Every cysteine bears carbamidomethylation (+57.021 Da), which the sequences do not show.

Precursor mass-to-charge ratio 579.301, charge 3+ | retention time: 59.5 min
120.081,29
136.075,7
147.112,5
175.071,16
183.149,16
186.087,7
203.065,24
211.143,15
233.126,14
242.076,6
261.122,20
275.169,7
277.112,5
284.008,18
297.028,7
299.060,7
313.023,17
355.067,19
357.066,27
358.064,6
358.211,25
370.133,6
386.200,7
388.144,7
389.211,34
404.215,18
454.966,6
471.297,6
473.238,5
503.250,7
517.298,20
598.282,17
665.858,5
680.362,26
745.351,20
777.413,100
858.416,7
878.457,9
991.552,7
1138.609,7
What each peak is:
120.081,immonium F
136.075,immonium Y
147.112,y_1
175.071,a_2
183.149,int(PL-CO)
186.087,int(GQ)
203.065,b_2
211.143,int(PL)
233.126,int(PY-CO)
242.076,b_3-H2O
261.122,int(PY)
275.169,y_3
358.211,int(PLF)
370.133,b_4-H2O
386.200,y_4-H2O
388.144,b_4
389.211,y_7^2
404.215,y_4
471.297,int(PLFL)
503.250,int(PYIE)
517.298,y_5
598.282,b_6
680.362,y_6
745.351,b_7
777.413,y_7
878.457,y_8
991.552,y_9
1138.609,y_10
Candidates, best first: {"DSGQPLFLTPYIEAGK": "near certain, 99%"}
Formula: C80H122N18O25 | Calculated monoisotopic mass: 1734.8829 Da | Share of listed intensity explained: 79% | Precursor neutral mass: 1734.881 Da

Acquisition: Sample species: Homo sapiens. Method used for fragmentation: HCD.